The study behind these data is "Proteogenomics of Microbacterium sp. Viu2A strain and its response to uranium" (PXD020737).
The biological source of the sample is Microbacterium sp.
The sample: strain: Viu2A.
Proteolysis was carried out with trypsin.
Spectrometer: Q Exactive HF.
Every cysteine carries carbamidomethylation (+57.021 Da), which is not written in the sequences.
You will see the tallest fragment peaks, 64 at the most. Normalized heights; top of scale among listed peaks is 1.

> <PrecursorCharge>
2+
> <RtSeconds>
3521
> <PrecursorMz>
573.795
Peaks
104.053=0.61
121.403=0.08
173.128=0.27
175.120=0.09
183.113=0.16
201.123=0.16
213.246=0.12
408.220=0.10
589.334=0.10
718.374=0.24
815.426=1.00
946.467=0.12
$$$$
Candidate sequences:
1. VTMPELTAER (firm)
PTMs: none | Calculated mass: 1145.5751 Da | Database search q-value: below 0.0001 | Protein match: Ribosome recycling factor (frr, A0ACD4B1T8) | Measured neutral mass: 1145.575 Da | Order not shown by the fragments: V1-T2, L6-E9
Peak annotations: 104.053 = immonium M, 173.128 = a2, 175.120 = y1, 183.113 = b2-H2O, 201.123 = b2, 408.220 = y7^2, 589.334 = y5, 718.374 = y6, 815.426 = y7, 946.467 = y8